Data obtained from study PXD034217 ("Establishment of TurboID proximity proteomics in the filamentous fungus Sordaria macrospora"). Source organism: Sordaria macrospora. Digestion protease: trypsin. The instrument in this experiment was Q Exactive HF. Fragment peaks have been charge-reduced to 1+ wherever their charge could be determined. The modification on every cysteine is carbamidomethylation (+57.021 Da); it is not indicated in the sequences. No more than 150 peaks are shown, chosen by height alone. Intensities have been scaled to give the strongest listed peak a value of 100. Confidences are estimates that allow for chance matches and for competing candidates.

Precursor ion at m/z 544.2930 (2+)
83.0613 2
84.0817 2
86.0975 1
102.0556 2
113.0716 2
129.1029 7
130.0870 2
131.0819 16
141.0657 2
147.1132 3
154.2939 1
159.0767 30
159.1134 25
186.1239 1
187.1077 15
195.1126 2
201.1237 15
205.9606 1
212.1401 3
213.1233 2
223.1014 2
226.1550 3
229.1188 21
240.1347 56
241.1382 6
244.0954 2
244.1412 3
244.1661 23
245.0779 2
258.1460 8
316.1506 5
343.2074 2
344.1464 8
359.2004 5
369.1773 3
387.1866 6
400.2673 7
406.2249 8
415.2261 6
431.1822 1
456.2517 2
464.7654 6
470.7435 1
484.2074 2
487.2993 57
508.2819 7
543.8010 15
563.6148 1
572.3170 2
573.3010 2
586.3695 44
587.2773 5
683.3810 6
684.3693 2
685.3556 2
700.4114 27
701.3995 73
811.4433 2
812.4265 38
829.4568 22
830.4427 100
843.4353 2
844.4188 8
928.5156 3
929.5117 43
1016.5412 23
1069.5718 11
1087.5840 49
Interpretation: ASVENVSRPK as its M+1 isotope [fair] or ASVEN[Deamidated]VSRPK [speculative]
Deamidation and a 13C precursor both add about 1 Da.
Protein: Pyruvate carboxylase (SMACR_05967, A0A8S8ZUM7) | Species: Sordaria macrospora
Peak assignments, assuming the first:
- y1, 147.1132
- y2, 244.1661
- y3, 400.2673
- y4, 487.2993
- y5, 586.3695
- y6, 700.4114
- y7, 829.4568
- y7^2+, 415.2261
- y8, 928.5156
- y8^2+, 464.7654
- y9^2+, 508.2819
- b2, 159.0767
- b3, 258.1460
- b4, 387.1866
- b8, 843.4353
- b9^2+, 470.7435
- y1-18, 129.1029
- y1-17, 130.0870
- y2-18, 226.1550
- y6-17, 683.3810
- y7-18, 811.4433
- y7-17, 812.4265
- y7-18^2+, 406.2249
- y8-17^2+, 456.2517
- b2-18, 141.0657
- b3-18, 240.1347
- b4-18, 369.1773
- b5-17, 484.2074
- a2, 131.0819
- p^2+, 543.8010
- int(SV-28), 159.1134
- int(SV), 187.1077
- int(VE-28), 201.1237
- int(VE), 229.1188
- int(EN), 244.0954
- int(SR), 244.1412
- int(SVE), 316.1506
- int(VSR), 343.2074
- Imm-K-17, 84.0817
- Imm-E, 102.0556
- b3-18 isotope, 241.1382
- y8 isotope, 929.5117